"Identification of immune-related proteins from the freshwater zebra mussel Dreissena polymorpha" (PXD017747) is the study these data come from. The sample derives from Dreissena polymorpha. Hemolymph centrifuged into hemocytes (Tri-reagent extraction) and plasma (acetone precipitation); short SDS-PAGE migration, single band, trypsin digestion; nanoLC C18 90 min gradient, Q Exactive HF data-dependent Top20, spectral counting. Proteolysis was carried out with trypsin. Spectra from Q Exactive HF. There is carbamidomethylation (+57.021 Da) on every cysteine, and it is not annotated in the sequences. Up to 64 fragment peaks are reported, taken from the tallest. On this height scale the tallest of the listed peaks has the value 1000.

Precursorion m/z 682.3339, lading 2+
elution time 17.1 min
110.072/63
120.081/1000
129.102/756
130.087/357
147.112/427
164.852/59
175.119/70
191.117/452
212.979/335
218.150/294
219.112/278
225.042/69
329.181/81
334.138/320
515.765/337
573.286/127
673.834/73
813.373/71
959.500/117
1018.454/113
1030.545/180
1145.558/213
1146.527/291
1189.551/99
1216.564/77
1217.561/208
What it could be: {"FADAAQREEQAK": 0.99}
Formula: C57H90N18O21
Monoisotopic mass: 1362.6528 Da
Precursor mass error: +0.3 ppm
Bond coverage: 6 of 11
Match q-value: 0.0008
Order taken from the database: F1-A2, A5-E9
What each peak is: 147.112 = y1 +K, 218.150 = y2 +A, 959.500 = y8, 1030.545 = y9 +A, 515.765 = y9^2, 1145.558 = y10 +D, 573.286 = y10^2, 219.112 = b2 +FA, 334.138 = b3 +D, 1018.454 = b9, 1146.527 = b10 +Q, 1217.561 = b11 +A, 129.102 = y1-H2O, 130.087 = y1-NH3, 329.181 = y3-NH3, 191.117 = a2, 673.834 = parent-NH3^2, 120.081 = imm. F